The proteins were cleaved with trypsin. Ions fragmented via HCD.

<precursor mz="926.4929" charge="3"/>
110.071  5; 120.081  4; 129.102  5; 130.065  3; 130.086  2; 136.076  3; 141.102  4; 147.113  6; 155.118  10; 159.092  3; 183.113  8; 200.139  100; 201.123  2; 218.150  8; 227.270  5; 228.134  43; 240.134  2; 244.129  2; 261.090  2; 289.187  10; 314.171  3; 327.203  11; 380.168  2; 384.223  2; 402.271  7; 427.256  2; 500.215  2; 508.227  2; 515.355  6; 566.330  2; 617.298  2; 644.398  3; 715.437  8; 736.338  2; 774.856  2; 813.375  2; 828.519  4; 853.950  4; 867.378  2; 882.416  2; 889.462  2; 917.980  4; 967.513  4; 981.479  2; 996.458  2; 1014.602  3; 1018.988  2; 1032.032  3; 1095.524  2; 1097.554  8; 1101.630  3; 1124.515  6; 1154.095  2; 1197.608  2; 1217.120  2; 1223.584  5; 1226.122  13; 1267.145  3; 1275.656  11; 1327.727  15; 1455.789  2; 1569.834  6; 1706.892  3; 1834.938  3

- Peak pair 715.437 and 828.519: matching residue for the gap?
  The residue matching the gap of 113.082 is leucine or isoleucine (L/I), residue mass 113.084.

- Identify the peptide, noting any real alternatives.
  NIVGSLMEVGAHNQPESWIAELLAAK (probable, 90%)

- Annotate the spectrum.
  110.071 imm. H, 129.102 y1-H2O, 130.086 y1-NH3, 147.113 y1, 159.092 imm. W, 200.139 a2, 201.123 y2-NH3, 218.150 y2, 228.134 b2, 244.129 internal-VGS, 261.090 internal-ME, 289.187 y3, 314.171 internal-IAE, 327.203 b3, 380.168 internal-HNQ, 384.223 b4, 402.271 y4, 427.256 internal-IAEL, 500.215 internal-PESW, 515.355 y5, 566.330 b6-H2O, 644.398 y6, 715.437 y7, 828.519 y8, 853.950 y15++, 882.416 b17++, 889.462 y16++, 917.980 y17++, 967.513 y18++, 1014.602 y9, 1032.032 y19++, 1097.554 y20++, 1101.630 y10, 1154.095 y21++, 1197.608 y22++, 1217.120 y23-H2O++, 1226.122 y23++, 1267.145 y24-NH3++, 1275.656 y24++, 1327.727 y12, 1455.789 y13, 1569.834 y14, 1706.892 y15, 1834.938 y17